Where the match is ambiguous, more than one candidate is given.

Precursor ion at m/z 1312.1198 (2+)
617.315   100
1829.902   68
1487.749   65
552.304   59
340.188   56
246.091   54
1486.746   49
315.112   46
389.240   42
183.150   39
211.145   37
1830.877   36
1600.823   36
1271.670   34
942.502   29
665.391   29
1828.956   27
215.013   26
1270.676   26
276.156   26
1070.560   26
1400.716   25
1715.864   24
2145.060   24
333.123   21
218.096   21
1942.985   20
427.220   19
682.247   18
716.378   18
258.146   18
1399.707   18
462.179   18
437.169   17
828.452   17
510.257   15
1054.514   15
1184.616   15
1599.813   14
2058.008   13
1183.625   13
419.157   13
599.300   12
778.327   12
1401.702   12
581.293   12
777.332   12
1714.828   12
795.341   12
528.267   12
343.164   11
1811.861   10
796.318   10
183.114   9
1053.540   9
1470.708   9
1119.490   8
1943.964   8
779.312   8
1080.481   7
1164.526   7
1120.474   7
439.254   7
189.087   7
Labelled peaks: 276.156 y2, 389.240 y3, 552.304 y4, 665.391 y5, 828.452 y6, 942.502 y7, 1070.560 y8, 1183.625 y9, 1270.676 y10, 1399.707 y11, 1486.746 y12, 1599.813 y13, 1714.828 y14, 246.091 b2, 333.123 b3, 682.247 b6, 795.341 b7, 258.146 y2-H2O, 1053.540 y8-NH3, 1811.861 y15-NH3, 315.112 b3-H2O, 462.179 b4-H2O, 777.332 b7-H2O, 1119.490 b10-H2O, 1120.474 b10-NH3, 218.096 a2, 343.164 int DIN, 437.169 int SFSD, 1271.670 y10 M+1, 1400.716 y11 M+1, 1487.749 y12 M+1
Matches:
  NMSFSDINDLSESIQNYLYLEK [0.99]
Modifications: none
Formula: C115H175N27O41S
Theoretical neutral mass: 2622.2159 Da
Precursor error: +3.5 ppm
Explained intensity: 51%
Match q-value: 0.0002
From protein: Rhoptry neck protein 3 (PF3D7_1252100, Q8I4R5)
Position in protein: 1536-1557
Protein's organism: Plasmodium falciparum
Observed mass: 2622.225 Da
Residues the ladder does not order: N1-M2, F4-D6, E21-K22

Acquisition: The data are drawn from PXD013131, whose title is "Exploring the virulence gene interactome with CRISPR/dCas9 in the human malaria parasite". Sample source (organism): Plasmodium falciparum 3D7. Experimental condition: strain: 3D7. Protease for the digest: trypsin. Instrument = Q Exactive HF-X; fragmentation = HCD.